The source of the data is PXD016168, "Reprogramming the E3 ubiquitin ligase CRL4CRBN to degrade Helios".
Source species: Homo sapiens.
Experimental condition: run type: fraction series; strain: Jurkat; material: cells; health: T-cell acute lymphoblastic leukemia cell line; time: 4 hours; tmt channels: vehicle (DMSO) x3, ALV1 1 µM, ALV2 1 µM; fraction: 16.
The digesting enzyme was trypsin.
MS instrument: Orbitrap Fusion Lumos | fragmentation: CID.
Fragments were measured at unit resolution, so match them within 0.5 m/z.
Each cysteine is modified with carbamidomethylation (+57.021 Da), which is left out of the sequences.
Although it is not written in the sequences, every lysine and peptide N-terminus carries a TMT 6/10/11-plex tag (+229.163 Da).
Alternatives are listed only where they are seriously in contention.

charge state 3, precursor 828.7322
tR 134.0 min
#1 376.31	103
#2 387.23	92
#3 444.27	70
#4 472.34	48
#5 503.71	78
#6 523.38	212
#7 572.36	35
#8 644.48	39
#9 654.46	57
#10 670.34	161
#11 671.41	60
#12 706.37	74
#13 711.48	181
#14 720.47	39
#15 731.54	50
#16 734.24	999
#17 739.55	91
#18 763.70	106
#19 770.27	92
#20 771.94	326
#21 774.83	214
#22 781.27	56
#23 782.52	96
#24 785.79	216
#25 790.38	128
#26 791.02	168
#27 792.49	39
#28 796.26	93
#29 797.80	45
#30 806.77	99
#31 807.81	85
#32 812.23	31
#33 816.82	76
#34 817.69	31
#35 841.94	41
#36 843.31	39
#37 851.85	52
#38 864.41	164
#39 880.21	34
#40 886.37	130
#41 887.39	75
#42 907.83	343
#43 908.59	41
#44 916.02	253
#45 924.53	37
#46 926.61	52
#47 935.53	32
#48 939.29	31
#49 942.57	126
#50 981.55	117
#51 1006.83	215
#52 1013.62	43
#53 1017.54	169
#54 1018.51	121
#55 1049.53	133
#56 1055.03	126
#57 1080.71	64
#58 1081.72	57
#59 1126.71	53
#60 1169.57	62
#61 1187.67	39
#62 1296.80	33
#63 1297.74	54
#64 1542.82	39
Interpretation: EITM[Oxidation]SQAYQNMCAGMFK
Estimated probability: 0.99
Competing matches: -
PTMs: oxidation on M4; Elemental formula: C100[13C]8H172N24[15N]2O32S4; Mass error: +1.0 ppm; Share of listed intensity explained: 32%; Protein: N-alpha-acetyltransferase 35, NatC auxiliary subunit (NAA35, Q5VZE5); Location: 575-591; Taxon: Homo sapiens; Neutral mass: 2483.175 Da
Matched peaks:
y1: 376.31
a2: 444.27
b2: 472.34
y2: 523.38
y3: 654.46
b10²⁺: 706.37
y4: 711.48
b4: 720.47
b11²⁺: 771.94
y5: 782.52
b12²⁺: 851.85
b14²⁺: 916.02
y6-H2O: 924.53
b6: 935.53
y6: 942.57
b15²⁺: 981.55
y15²⁺: 1006.83
b8: 1169.57
y8: 1187.67
b9: 1297.74
b11: 1542.82